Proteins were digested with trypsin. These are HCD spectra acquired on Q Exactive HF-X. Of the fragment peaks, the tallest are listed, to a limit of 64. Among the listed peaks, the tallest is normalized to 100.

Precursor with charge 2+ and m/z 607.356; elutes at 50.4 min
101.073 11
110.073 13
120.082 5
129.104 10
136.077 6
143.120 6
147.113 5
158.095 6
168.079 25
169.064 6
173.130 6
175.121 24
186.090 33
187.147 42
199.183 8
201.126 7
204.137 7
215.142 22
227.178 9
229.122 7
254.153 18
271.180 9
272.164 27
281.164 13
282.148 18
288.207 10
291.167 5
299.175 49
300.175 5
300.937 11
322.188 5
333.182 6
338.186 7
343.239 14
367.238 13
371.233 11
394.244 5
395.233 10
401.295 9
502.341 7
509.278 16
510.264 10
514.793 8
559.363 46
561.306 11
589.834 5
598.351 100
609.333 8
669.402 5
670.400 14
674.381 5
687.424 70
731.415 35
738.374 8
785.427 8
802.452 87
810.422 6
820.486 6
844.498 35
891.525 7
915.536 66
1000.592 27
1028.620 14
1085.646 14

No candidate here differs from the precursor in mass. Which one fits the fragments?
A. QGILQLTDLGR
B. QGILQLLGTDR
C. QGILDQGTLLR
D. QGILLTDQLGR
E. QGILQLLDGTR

Answer: C (QGILDQGTLLR).

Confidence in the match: confident
Labelled peaks: 101.07 a1, 158.10 a2, 168.08 b2-H2O, 169.06 b2-NH3, 175.12 y1, 186.09 b2, 199.18 int. IL-CO, 201.13 int. LD-CO, 227.18 int. IL, 229.12 int. LD, 271.18 a3, 281.16 b3-H2O, 282.15 b3-NH3, 288.21 y2, 299.18 b3, 395.23 b4-NH3, 401.30 y3, 502.34 y4, 509.28 b5-H2O, 510.26 b5-NH3, 559.36 y5, 598.35 precursor-H2O++, 670.40 y6-NH3, 687.42 y6, 785.43 y7-NH3, 802.45 y7, 915.54 y8, 1028.62 y9, 1085.65 y10
Further peaks fit a co-eluting peptide: TLGVIGLGNVGSK, charge 2, m/z 607.87; its peaks: 147.11 y1, 215.14 b2, 272.16 b3, 291.17 y3, 371.23 b4, 561.31 y6, 731.42 y8, 844.50 y9, 1000.59 y11